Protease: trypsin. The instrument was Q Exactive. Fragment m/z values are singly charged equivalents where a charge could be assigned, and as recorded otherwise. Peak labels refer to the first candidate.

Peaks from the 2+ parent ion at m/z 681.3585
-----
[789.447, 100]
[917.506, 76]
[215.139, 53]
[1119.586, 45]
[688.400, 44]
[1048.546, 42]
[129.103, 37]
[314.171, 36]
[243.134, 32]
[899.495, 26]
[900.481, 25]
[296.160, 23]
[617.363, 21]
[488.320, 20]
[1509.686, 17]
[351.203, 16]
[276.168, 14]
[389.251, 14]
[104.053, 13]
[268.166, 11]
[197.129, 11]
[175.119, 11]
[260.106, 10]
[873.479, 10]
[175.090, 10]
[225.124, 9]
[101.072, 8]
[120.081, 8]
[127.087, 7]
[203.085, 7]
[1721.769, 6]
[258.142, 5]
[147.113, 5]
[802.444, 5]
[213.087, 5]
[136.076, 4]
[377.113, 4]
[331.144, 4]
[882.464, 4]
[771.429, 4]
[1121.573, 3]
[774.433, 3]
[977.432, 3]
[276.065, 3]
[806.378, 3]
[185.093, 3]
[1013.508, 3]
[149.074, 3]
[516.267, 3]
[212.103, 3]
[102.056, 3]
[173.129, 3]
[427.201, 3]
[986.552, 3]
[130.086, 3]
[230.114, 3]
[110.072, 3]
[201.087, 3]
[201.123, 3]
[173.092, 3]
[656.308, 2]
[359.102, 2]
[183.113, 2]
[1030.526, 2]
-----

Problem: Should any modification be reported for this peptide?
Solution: No modifications to list.

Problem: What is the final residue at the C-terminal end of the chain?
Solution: Arginine [R].

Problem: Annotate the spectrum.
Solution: 175.119 (y1 +R), 276.168 (y2 +T), 389.251 (y3 +I), 488.320 (y4 +V), 617.363 (y5 +E), 688.400 (y6 +A), 789.447 (y7 +T), 917.506 (y8 +Q), 1048.546 (y9 +M), 1119.586 (y10 +A), 243.134 (b2 +EL), 314.171 (b3 +A), 899.495 (y8-H2O), 900.481 (y8-NH3), 516.267 (y9-NH3++), 225.124 (b2-H2O), 296.160 (b3-H2O), 427.201 (b4-H2O), 656.308 (b6-H2O), 102.056 (a1), 215.139 (a2), 173.092 (internal TA), 175.090 (internal AM-CO), 201.087 (internal AE), 203.085 (internal AM), 212.103 (internal QT-H2O), 230.114 (internal QT), 260.106 (internal MQ), 331.144 (internal AMQ), 101.072 (Imm-Q), 104.053 (Imm-M)

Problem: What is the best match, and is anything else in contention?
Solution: ELAMQTAEVITR
ID confidence: firm, 99%
Other contenders: none

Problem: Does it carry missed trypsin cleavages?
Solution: No missed sites.

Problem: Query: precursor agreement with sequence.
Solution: The error is +0.3 ppm, given a calculated m/z of 681.3583.

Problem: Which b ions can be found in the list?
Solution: b2 and b3.

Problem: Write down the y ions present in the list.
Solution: y1, y2, y3, y4, y5, y6, y7, y8, y9 and y10.